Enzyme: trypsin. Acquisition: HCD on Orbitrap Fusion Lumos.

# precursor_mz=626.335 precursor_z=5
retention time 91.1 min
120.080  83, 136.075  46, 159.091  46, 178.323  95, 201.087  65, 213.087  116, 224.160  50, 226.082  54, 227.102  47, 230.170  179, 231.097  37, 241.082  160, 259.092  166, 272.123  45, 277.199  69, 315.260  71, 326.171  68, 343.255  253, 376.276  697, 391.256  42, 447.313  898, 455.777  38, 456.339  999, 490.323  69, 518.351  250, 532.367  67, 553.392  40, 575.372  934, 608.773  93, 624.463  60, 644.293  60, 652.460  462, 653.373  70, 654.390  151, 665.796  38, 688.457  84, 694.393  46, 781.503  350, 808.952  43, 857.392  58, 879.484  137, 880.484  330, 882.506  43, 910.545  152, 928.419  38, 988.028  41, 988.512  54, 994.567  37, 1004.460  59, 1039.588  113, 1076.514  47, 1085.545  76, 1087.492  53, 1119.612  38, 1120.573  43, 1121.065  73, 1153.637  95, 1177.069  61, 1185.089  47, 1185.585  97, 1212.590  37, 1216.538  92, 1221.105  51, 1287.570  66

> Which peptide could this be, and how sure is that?
[TMT6plex]-IIPVEEENPDFWNREAAEALGAAK[TMT6plex] [99%]

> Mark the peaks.
y1 = 376.276 | y2 = 447.313 | y2++ = 224.160 | y3 = 518.351 | y4 = 575.372 | y5 = 688.457 | b1 = 343.255 | b2 = 456.339 | b3 = 553.392 | b4 = 652.460 | b5 = 781.503 | b6 = 910.545 | b7 = 1039.588 | b8 = 1153.637 | b17++ = 1120.573 | b18++ = 1185.089 | a1 = 315.260 | a4 = 624.463 | int(EA) = 201.087 | int(PD) = 213.087 | int(EE-CO) = 231.097 | int(EE-H2O) = 241.082 | int(EE) = 259.092 | int(EAA) = 272.123 | int(PVE) = 326.171 | Imm-F = 120.080 | Imm-W = 159.091 | cleaved tag = 230.170 | b17++ isotope = 1121.065 | b18++ isotope = 1185.585